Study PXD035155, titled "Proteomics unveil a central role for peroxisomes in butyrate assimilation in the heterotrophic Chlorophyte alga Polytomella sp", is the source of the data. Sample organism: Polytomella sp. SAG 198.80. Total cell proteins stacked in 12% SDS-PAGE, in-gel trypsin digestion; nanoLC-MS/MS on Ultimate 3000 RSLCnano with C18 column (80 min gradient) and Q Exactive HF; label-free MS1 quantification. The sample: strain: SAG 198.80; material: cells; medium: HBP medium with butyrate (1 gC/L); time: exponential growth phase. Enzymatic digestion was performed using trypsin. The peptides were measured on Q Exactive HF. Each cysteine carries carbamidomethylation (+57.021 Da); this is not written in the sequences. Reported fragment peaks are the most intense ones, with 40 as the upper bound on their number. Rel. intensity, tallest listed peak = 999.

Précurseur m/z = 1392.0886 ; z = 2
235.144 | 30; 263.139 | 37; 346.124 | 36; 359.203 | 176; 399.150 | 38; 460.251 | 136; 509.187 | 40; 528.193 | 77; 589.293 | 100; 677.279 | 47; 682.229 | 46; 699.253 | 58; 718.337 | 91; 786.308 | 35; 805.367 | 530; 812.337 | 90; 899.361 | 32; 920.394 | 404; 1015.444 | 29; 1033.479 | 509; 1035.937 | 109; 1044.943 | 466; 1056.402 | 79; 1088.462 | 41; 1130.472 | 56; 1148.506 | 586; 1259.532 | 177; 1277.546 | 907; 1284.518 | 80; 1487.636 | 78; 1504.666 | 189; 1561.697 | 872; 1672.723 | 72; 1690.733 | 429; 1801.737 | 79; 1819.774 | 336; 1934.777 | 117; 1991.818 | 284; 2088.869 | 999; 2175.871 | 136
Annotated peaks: 359.20 [y3] | 460.25 [y4] | 589.29 [y5] | 718.34 [y6] | 805.37 [y7] | 920.39 [y8] | 1033.48 [y9] | 1148.51 [y10] | 1277.55 [y11] | 1504.67 [y13] | 1561.70 [y14] | 1690.73 [y15] | 1819.77 [y16] | 1991.82 [y18] | 2088.87 [y19] | 1044.94 [y19 2+] | 1088.46 [y20 2+] | 263.14 [b2] | 1259.53 [y11-H2O] | 1487.64 [y13-NH3] | 1672.72 [y15-H2O] | 1035.94 [y19-H2O 2+] | 677.28 [b6-H2O] | 235.14 [a2] | 346.12 [internal-TED] | 399.15 [internal-PGDE] | 509.19 [internal-YTED] | 528.19 [internal-PGDEE]
Hits:
- VYTEDSPGDEEGNIEDLDSEETPSR - secure, 99%
PTMs: none
Molecular formula: C113H171N29O53
Calculated mass: 2782.1577 Da
Precursor error: +1.8 ppm
Share of listed intensity explained: 90%
Protein: Starch synthase, chloroplastic/amyloplastic (PPAR00522_LOCUS4721, A0A7S0USV1)
Residues: 306-330
Neutral mass: 2782.163 Da